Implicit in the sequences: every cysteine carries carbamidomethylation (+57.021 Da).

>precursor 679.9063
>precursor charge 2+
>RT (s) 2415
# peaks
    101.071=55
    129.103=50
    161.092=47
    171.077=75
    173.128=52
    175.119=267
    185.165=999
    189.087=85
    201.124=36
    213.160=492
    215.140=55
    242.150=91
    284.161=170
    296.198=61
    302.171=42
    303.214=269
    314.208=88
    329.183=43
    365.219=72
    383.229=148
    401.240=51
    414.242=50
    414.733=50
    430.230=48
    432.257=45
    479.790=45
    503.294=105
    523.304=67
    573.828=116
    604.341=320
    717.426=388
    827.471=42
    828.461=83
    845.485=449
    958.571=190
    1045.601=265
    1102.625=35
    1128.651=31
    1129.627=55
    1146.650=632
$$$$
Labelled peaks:
175.119 → y1
303.214 → y2
432.257 → y3
503.294 → y4
604.341 → y5
717.426 → y6
845.485 → y7
958.571 → y8
479.790 → y8++
1045.601 → y9
523.304 → y9++
1146.650 → y10
573.828 → y10++
213.160 → b2
314.208 → b3
401.240 → b4
827.471 → y7-H2O
828.461 → y7-NH3
414.733 → y7-NH3++
1129.627 → y10-NH3
296.198 → b3-H2O
383.229 → b4-H2O
185.165 → a2
161.092 → int(TS-CO)
171.077 → int(TS-H2O)
173.128 → int(SL-CO)
189.087 → int(TS)
201.124 → int(SL)
215.140 → int(IT)
242.150 → int(LQ)
284.161 → int(ITS-H2O)
302.171 → int(ITS)
329.183 → int(SLQ)
430.230 → int(TSLQ)
101.071 → imm Q
Match: VITSLQLTAEKR (99%)
Mods: none | Chemical formula: C59H107N17O19 | Calculated mass: 1357.7929 Da | Precursor error: +3.8 ppm | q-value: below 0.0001 | Protein: Peroxiredoxin-6 (PRDX6, A0ABI7WE97) | Residues: 185-196

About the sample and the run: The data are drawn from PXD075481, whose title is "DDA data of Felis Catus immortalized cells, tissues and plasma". Sample: Felis catus. Sample details: material: brain tissue; health: healthy. The protease here was trypsin. Run on Q Exactive HF, fragmented with HCD.